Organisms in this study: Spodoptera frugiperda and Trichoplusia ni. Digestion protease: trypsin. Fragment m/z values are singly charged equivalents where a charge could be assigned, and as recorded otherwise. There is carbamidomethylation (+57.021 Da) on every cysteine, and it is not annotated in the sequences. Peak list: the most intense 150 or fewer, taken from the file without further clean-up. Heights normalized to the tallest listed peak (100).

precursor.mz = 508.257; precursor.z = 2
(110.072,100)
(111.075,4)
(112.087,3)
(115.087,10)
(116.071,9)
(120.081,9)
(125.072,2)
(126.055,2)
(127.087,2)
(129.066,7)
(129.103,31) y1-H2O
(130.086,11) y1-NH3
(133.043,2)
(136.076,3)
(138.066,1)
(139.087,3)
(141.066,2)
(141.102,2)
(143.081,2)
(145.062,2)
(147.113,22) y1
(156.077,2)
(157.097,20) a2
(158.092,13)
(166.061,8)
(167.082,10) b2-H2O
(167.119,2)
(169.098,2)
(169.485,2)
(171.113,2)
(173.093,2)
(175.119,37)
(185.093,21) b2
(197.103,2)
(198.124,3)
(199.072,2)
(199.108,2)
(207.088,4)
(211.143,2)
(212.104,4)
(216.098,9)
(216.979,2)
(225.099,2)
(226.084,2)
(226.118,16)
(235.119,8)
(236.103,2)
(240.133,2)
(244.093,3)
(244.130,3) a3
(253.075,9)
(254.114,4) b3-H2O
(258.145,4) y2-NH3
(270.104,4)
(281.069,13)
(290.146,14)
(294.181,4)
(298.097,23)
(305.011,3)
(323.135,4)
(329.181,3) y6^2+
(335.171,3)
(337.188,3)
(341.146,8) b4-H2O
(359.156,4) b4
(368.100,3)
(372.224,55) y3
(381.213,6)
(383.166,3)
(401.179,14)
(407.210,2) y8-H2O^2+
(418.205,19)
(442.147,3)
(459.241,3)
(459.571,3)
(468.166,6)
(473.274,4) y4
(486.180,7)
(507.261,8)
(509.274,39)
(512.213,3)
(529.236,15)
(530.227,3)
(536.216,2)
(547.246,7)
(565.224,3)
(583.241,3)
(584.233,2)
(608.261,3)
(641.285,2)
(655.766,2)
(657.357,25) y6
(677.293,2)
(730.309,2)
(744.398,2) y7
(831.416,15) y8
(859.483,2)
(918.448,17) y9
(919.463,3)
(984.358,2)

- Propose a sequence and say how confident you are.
  PSSSPSTPQK, confident, 99%